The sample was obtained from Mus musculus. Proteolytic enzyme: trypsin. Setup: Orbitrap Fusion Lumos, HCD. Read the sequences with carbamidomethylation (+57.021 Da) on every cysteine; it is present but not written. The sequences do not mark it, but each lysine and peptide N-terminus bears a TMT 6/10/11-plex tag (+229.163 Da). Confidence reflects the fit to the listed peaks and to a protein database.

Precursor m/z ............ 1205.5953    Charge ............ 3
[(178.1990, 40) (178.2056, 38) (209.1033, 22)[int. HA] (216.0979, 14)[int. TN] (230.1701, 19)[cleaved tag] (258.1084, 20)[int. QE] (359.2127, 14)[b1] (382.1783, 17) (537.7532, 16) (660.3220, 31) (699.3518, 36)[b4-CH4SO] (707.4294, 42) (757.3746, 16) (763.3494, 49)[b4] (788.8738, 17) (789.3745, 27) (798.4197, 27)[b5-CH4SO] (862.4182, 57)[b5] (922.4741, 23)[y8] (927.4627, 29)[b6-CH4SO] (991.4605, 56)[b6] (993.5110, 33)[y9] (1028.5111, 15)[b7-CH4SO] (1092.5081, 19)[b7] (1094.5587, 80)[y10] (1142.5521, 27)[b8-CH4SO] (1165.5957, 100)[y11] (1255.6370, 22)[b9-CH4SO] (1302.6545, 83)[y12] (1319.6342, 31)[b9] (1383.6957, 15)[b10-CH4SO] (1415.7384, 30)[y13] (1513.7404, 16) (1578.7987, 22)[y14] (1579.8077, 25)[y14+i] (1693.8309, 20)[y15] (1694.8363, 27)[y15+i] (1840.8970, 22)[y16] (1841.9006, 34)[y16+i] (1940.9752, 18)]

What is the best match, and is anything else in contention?
EM(ox)QEVETNLQEVVFDYLHATAYQNTALGR
Confidence in the match: 99%

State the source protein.
Mitochondrial-processing peptidase subunit beta (Pmpcb, Q9CXT8), residues 181 to 209.

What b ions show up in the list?
b1, b4, b5, b6, b7 and b9.